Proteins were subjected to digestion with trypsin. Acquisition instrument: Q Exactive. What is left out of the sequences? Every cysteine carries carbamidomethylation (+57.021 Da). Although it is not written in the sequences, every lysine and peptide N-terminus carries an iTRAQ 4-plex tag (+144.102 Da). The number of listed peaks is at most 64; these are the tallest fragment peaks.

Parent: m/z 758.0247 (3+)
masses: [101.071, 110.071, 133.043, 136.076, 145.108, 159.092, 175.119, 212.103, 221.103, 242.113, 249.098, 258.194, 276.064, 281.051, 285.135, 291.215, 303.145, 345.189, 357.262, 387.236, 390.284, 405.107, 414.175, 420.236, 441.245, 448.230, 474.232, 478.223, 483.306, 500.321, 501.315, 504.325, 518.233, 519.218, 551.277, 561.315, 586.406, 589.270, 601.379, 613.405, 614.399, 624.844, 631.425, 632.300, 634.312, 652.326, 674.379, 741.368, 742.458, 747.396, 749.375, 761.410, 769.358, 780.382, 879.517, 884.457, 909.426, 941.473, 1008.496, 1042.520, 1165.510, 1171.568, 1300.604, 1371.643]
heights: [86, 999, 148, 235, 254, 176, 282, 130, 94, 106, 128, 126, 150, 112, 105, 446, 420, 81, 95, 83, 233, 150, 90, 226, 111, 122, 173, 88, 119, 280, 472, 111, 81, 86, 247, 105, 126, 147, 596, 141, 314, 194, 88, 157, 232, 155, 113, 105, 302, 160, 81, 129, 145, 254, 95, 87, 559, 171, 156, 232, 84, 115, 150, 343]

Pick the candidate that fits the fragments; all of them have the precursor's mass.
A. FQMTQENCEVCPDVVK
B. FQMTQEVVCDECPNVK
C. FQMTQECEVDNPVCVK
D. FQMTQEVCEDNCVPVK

Answer: B
For the b and y ions, the match counts are 7 for A, 12 for B, 7 for C and 9 for D.

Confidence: 98%
Assignments:
101.071: Q immonium
133.043: C(cam) immonium
145.108: whole tag
291.215: y1
390.284: y2
405.107: int. CDE
420.236: b2
504.325: y3
551.277: b3
601.379: y4
634.312: b4-H2O
652.326: b4
761.410: y5
780.382: b5
909.426: b6
1008.496: b7
1165.510: y8